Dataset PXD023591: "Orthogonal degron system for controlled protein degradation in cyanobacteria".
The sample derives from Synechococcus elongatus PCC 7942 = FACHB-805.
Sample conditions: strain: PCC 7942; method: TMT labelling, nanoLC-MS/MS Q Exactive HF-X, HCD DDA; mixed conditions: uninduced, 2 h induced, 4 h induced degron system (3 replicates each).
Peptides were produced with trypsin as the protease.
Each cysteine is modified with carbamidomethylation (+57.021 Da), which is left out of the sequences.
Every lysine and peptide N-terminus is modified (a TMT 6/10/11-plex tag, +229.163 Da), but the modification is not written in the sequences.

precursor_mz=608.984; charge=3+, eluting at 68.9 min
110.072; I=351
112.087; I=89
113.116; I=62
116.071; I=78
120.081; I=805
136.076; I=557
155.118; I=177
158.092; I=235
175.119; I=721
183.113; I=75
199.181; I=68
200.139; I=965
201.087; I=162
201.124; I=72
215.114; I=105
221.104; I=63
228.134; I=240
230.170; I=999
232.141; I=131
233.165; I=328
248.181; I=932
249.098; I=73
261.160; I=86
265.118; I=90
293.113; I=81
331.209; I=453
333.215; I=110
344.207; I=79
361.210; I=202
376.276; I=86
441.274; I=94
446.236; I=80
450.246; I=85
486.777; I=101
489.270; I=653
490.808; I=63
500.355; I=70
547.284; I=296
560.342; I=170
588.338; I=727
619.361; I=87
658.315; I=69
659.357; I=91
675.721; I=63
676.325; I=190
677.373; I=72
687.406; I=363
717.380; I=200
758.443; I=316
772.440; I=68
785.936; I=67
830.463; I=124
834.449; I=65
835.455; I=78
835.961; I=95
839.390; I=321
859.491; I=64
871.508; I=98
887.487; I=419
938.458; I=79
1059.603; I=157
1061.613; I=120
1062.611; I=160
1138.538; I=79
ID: MQVVAEVYETDVGR - almost certain, 99%
Calculated monoisotopic mass: 1823.9290 Da
Share of listed intensity explained: 63%
Backbone bonds with an ion: 13 of 13
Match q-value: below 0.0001
Observed mass: 1823.930 Da
Peak labels:
110.072; I=351 ?
112.087; I=89 imm(R-NH3)
113.116; I=62 ?
116.071; I=78 ?
120.081; I=805 ?
136.076; I=557 imm(Y)
155.118; I=177 ?
158.092; I=235 y1-NH3
175.119; I=721 y1
183.113; I=75 ?
199.181; I=68 ?
200.139; I=965 internal-QV-CO
201.087; I=162 internal-AE
201.124; I=72 ?
215.114; I=105 y2-NH3
221.104; I=63 ?
228.134; I=240 internal-QV
230.170; I=999 intact tag
232.141; I=131 y2
233.165; I=328 ?
248.181; I=932 ?
249.098; I=73 ?
261.160; I=86 ?
265.118; I=90 internal-YE-CO
293.113; I=81 internal-YE
331.209; I=453 y3
333.215; I=110 a1
344.207; I=79 ?
361.210; I=202 b1
376.276; I=86 ?
441.274; I=94 ?
446.236; I=80 y4
450.246; I=85 ?
486.777; I=101 ?
489.270; I=653 b2
490.808; I=63 ?
500.355; I=70 ?
547.284; I=296 y5
560.342; I=170 a3
588.338; I=727 b3
619.361; I=87 ?
658.315; I=69 y6-H2O
659.357; I=91 ?
675.721; I=63 ?
676.325; I=190 y6
677.373; I=72 ?
687.406; I=363 b4
717.380; I=200 ?
758.443; I=316 b5
772.440; I=68 ?
785.936; I=67 ?
830.463; I=124 ?
834.449; I=65 ?
835.455; I=78 ?
835.961; I=95 ?
839.390; I=321 y7
859.491; I=64 a6
871.508; I=98 ?
887.487; I=419 b6
938.458; I=79 y8
1059.603; I=157 ?
1061.613; I=120 ?
1062.611; I=160 ?
1138.538; I=79 y10